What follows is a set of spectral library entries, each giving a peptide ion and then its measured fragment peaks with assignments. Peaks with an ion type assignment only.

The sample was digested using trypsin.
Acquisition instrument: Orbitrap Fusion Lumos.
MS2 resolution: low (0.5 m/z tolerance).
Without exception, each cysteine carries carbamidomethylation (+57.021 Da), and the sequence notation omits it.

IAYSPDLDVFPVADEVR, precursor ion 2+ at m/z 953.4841
403.3 / 115 <y3>
589.4 / 114 <y5>
785.5 / 769 <y7>
932.6 / 520 <y8>
944.5 / 120 <prec-18^2+>
1031.6 / 317 <y9>
1146.7 / 368 <y10>
1259.7 / 270 <y11>
1374.8 / 213 <y12>
1471.8 / 999 <y13>
1558.9 / 164 <y14>
Estimated confidence: 0.99

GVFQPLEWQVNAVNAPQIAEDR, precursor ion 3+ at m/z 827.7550
414.9 / 195 <y7^2+>
490.4 / 120 <y4>
511.4 / 113 <b5-18>
603.5 / 166 <y5>
731.6 / 156 <y6>
771.5 / 168 <b7>
811.4 / 117 <y7-17>
899.5 / 239 <y8>
996.5 / 223 <y9-17 or b18^2+>
1013.5 / 999 <y9>
1085.6 / 147 <b9>
1089.7 / 181 <y19^2+>
1112.7 / 541 <y10>
1167.7 / 109 <b10-17>
1183.7 / 228 <y11>
1297.8 / 362 <y12>
1369.9 / 108 <b12>
1396.8 / 221 <y13>
Estimated confidence: 0.99